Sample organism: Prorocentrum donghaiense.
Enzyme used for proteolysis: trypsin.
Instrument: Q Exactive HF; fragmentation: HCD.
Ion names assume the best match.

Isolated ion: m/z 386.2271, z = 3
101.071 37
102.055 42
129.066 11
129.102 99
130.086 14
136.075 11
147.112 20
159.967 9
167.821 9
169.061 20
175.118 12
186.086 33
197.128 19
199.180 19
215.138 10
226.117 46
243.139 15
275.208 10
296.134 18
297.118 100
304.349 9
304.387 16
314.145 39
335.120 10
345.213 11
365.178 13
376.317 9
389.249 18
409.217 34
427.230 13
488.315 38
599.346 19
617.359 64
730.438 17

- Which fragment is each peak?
  101.07	a1
102.06	Imm-E
129.10	y1-H2O
130.09	y1-NH3
147.11	y1
169.06	b2-NH3
186.09	b2
275.21	y2
296.13	b3-H2O
297.12	b3-NH3
314.15	b3
389.25	y3
409.22	b4-H2O
427.23	b4
488.32	y4
599.35	y5-H2O
617.36	y5
730.44	y6

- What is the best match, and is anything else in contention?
  - QGQILEVNKK, probability 0.99

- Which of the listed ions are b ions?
  b2, b3 and b4.

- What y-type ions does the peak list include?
  y1, y2, y3, y4, y5 and y6.